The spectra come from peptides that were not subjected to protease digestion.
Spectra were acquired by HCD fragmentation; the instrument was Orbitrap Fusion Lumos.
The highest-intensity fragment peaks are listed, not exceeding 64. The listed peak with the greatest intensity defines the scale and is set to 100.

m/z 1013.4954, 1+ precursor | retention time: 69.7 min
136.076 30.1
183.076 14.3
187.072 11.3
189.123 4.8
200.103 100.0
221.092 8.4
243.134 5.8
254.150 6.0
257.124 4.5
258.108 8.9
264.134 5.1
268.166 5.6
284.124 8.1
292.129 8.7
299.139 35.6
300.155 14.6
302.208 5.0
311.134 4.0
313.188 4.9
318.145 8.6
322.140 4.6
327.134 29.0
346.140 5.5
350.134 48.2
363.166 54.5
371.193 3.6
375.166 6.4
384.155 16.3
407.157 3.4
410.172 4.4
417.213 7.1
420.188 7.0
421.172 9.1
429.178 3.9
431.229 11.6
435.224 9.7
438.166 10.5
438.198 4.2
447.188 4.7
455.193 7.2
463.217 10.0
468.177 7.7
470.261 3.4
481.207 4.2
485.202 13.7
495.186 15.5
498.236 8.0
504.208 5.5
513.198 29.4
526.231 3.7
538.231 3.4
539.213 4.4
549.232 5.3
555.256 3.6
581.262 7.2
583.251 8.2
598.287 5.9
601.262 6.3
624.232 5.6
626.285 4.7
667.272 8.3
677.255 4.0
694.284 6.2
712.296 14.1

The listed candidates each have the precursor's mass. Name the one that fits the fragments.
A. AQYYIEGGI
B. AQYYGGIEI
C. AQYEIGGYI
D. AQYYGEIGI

D, which is AQYYGEIGI. In terms of matched b and y ions, the counts are 4 for A, 4 for B, 2 for C and 7 for D.

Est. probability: 0.99
Fragment matches: {"136.076": "Imm-Y", "189.123": "y2", "200.103": "b2", "300.155": "internal-GEI", "302.208": "y3", "350.134": "internal-YGE", "363.166": "b3", "384.155": "internal-YYG", "455.193": "internal-QYY", "463.217": "internal-YGEI", "470.261": "y5-H2O", "498.236": "a4", "513.198": "internal-YYGE", "526.231": "b4", "555.256": "a5", "583.251": "b5", "694.284": "b6-H2O", "712.296": "b6"}